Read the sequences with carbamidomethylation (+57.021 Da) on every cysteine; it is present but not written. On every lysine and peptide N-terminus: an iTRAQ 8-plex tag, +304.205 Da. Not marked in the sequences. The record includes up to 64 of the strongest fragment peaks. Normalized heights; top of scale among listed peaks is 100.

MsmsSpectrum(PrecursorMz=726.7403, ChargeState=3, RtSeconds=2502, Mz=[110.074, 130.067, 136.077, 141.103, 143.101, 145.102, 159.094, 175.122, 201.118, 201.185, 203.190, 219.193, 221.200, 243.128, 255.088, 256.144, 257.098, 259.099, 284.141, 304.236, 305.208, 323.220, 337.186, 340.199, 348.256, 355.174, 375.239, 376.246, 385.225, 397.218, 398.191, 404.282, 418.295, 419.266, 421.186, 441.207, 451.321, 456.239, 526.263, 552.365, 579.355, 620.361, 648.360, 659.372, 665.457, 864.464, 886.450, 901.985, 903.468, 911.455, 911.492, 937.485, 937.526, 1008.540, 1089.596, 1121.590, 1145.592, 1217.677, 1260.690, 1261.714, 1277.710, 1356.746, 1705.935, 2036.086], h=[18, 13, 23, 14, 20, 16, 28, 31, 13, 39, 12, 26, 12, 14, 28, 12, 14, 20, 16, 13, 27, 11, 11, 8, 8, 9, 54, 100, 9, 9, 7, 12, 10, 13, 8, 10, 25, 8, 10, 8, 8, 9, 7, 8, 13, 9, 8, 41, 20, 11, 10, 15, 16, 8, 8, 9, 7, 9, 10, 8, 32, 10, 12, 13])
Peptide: APWLEPLRGPN[Ammonia-loss]GLDLSR
Conf.: speculative
Precursor neutral mass: 2177.199 Da
What each peak is: immonium W = 159.094, y1+ = 175.122, a1+ = 348.256, y3+ = 375.239, b1+ = 376.246, y9++ = 456.239, b3+ = 659.372, y16++ = 901.985, y9+ = 911.455, y12-NH3+ = 1260.690, y12+ = 1277.710, y15+ = 1705.935

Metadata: The specimen is from Arachis hypogaea. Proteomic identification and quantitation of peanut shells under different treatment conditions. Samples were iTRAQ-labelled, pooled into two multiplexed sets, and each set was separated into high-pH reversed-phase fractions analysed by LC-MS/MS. enzyme=trypsin. The mass spectrometer used for acquisition was TripleTOF 5600.